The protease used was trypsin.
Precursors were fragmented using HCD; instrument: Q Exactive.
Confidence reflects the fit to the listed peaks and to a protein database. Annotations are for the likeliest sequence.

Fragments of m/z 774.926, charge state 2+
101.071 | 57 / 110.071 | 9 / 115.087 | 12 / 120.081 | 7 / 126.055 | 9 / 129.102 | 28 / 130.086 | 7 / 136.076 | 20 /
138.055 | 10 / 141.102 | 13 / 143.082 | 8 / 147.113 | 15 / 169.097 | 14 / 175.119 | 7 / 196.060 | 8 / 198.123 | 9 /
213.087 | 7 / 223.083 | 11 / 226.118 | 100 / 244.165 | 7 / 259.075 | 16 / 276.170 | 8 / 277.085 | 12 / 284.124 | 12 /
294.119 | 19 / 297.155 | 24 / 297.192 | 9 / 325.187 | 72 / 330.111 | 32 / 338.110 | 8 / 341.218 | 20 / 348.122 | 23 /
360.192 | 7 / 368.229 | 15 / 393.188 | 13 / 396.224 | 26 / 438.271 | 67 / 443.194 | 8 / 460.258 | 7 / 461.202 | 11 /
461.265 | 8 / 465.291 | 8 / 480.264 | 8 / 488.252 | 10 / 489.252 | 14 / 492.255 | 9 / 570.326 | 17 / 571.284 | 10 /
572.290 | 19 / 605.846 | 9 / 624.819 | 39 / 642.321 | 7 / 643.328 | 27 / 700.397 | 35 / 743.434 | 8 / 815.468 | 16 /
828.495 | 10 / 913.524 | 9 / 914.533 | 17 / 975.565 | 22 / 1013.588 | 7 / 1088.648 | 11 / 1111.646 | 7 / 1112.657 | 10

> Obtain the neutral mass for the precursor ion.
Subtract 1.00728 from the m/z and multiply the result by 2: 1547.837 Da.

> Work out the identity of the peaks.
101.071 imm(Q); 120.081 imm(F); 129.102 y1-H2O; 130.086 y1-NH3; 147.113 y1; 213.087 b2-CH4SO; 259.075 b2-H2O; 277.085 b2; 284.124 b3-CH4SO; 330.111 b3-H2O; 348.122 b3; 443.194 b4-H2O; 461.202 b4; 700.397 y6; 828.495 y7; 975.565 y8; 1088.648 y9

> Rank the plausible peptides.
1) EM(+15.99)ALIFKPVQTQK, high

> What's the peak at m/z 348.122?
The identity of the m/z 348.122 peak is b3: the first 3 residues (EMA), charge 1+.

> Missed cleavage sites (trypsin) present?
No missed sites.